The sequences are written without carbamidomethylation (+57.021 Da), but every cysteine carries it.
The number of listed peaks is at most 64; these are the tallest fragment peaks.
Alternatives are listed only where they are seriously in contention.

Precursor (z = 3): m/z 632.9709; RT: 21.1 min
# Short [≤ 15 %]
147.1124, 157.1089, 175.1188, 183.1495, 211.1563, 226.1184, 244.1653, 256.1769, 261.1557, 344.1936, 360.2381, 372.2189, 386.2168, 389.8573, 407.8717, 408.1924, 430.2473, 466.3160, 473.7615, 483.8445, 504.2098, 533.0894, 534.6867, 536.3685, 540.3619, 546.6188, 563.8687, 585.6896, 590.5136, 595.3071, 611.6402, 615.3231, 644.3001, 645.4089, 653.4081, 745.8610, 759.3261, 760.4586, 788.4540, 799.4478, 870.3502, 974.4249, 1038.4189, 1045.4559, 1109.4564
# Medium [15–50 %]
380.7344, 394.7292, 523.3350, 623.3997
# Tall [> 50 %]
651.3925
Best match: RVPLGQHASQDGQDM[Oxidation]NK
Assignment confidence: 0.99
Mods: oxidation on M15; Calculated monoisotopic mass: 1895.8908 Da; Error: +0.0 ppm; Backbone bonds with an ion: 11 of 16; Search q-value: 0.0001; Precursor neutral mass: 1895.891 Da; Stretches of unproven order: R1-V2, P3-L4, Q10-D11, G12-D14
Annotated peaks:
147.1124 → y1
256.1769 → b2
261.1557 → y2
344.1936 → y3-64
386.2168 → b7-17(2+)
394.7292 → b7(2+)
408.1924 → y3
430.2473 → b8(2+)
466.3160 → b4
473.7615 → b9(2+)
523.3350 → b5
595.3071 → b11(2+)
611.6402 → prec-64(3+)
623.3997 → a6
644.3001 → y6-64
651.3925 → b6
759.3261 → y7-64
760.4586 → a7
788.4540 → b7
1038.4189 → y9
1045.4559 → y10-64
1109.4564 → y10

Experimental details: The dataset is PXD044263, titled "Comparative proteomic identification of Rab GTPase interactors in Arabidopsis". Sample from Arabidopsis thaliana. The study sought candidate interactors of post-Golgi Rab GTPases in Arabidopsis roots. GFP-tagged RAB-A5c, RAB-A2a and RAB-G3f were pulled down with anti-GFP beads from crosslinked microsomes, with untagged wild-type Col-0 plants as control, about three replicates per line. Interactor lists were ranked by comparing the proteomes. Sample details: strain: Col-0; material: roots; treatment: naphthyl acetic acid; dose: 5 µM; time: 3 days after treatment (17 days growth); medium: 0.3x Murashige and Skoog, 1% sucrose, liquid; extract: anti-GFP co-immunoprecipitation of crosslinked microsomes. Digest: trypsin. The mass spectrometer used for acquisition was Q Exactive.